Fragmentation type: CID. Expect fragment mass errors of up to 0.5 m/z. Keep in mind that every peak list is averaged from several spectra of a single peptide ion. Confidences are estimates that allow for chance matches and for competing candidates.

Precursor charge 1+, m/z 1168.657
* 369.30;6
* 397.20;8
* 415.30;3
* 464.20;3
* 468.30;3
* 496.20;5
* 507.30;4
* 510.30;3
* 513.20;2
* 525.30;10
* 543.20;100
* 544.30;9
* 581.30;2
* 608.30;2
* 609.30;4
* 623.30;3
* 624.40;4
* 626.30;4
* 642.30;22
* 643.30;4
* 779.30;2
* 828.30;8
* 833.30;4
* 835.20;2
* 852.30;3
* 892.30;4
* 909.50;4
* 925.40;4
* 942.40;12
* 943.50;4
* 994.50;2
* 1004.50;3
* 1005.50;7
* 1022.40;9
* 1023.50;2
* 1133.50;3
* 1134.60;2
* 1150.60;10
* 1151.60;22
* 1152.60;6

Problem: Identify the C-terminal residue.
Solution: Lysine, K.

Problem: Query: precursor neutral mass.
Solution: Computed: 1167.650 Da. Method: (m/z − 1.00728) × 1.

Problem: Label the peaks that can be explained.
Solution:
m/z 543.20: y5+
m/z 642.30: y6+ +V
m/z 942.40: y9+ +NGE
m/z 1022.40: b10+
m/z 525.30: y5-H2O+
m/z 608.30: b6-H2O+
m/z 1004.50: b10-H2O+
m/z 1150.60: p-H2O+
m/z 1151.60: p-NH3+
m/z 544.30: y5+ isotope
m/z 643.30: y6+ isotope
m/z 943.50: y9+ isotope
m/z 1023.50: b10+ isotope

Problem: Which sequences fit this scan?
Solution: IINGEVPEGLK [99%]

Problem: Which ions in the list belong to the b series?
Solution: b10.